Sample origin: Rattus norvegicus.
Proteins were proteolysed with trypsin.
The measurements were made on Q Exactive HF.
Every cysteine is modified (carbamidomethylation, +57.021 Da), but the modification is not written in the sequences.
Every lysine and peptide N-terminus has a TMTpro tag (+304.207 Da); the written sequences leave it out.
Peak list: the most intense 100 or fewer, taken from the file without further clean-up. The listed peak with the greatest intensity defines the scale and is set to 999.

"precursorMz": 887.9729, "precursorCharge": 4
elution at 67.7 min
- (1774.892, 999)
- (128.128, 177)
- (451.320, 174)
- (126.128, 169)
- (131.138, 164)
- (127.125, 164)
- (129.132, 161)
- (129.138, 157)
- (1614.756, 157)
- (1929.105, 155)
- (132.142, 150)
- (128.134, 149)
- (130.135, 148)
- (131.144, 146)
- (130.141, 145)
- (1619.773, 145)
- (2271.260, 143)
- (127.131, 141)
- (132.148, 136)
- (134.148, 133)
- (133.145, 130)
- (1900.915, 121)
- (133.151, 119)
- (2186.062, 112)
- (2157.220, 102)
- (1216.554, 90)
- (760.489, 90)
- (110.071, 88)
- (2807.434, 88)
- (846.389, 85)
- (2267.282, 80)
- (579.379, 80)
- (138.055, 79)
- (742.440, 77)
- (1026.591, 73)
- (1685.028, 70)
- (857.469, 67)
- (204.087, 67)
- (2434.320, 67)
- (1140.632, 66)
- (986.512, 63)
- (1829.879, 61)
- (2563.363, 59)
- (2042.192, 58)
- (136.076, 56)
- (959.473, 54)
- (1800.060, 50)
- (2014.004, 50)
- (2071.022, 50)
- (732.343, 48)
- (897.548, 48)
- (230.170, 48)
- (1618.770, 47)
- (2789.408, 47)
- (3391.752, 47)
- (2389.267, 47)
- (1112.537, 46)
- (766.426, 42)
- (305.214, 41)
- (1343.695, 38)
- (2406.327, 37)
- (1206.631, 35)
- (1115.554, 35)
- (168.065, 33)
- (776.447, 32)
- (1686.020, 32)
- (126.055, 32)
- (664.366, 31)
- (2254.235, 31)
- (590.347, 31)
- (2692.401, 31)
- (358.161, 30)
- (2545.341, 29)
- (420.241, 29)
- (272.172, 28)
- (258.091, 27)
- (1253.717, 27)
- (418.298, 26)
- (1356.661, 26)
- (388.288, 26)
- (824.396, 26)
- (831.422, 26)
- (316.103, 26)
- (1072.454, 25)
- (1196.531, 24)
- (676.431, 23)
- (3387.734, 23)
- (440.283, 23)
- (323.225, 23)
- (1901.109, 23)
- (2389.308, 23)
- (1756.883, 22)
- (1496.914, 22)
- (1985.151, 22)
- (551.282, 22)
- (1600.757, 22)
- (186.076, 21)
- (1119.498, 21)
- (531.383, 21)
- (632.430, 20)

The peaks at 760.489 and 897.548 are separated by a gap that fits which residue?
The match is histidine (H): gap 137.059, residue mass 137.059.

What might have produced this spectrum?
LLTQHENIKNEIDNYEEDYQK
ID confidence: 99%

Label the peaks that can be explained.
immonium H	110.07
tag reporter	126.13
tag reporter	127.13
tag reporter	127.13
tag reporter	128.13
tag reporter	128.13
tag reporter	129.13
tag reporter	129.14
tag reporter	130.14
tag reporter	130.14
tag reporter	131.14
tag reporter	131.14
tag reporter	132.14
tag reporter	132.15
tag reporter	133.15
tag reporter	133.15
tag reporter	134.15
immonium Y	136.08
tag ion	305.21
int(EID)	358.16
b1	418.30
y1	451.32
b2	531.38
y2	579.38
b3	632.43
y3	742.44
b4	760.49
y4	857.47
b5	897.55
y5	986.51
b6	1026.59
y6	1115.55
b7	1140.63
b8	1253.72
b10	1800.06
a11	1901.11
b11	1929.11
b12	2042.19
b13	2157.22
b14-NH3	2254.24
b14	2271.26
a15	2406.33
b15	2434.32
b16-H2O	2545.34
b16	2563.36
b17	2692.40
y17	2789.41
b18	2807.43

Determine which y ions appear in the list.
y1, y2, y3, y4, y5, y6 and y17.

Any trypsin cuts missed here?
1 found, after K9.

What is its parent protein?
Spectrin beta chain (Sptbn1, A6JQC5), residues 1100 to 1120.

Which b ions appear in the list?
b1, b2, b3, b4, b5, b6, b7, b8, b10, b11, b12, b13, b14, b15, b16, b17 and b18.